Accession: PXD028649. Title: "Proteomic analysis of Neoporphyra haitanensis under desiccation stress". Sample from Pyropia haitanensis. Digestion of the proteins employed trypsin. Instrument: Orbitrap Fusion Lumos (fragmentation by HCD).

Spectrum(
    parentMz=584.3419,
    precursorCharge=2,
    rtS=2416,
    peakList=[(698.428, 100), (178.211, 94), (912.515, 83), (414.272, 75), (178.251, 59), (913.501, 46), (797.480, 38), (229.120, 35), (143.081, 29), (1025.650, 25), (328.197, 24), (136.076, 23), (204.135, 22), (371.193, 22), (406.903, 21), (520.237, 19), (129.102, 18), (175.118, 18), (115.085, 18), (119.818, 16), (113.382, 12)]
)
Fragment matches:
- 204.135: y2 +GK
- 414.272: y4 +PL
- 698.428: y7 +IGN
- 797.480: y8 +V
- 912.515: y9 +D
- 143.081: b2 +AA
- 371.193: b4 +ID
- 129.102: y1-18
- 115.085: a2
- 229.120: int ID
Ranked matches: {"AAIDVIGNPLGK": "almost certain, 99%"}
Formula: C52H90N14O16; Mass error: +2.8 ppm; Explained intensity: 55%; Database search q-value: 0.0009; Order taken from the database: I6-N8, P9-L10, G11-K12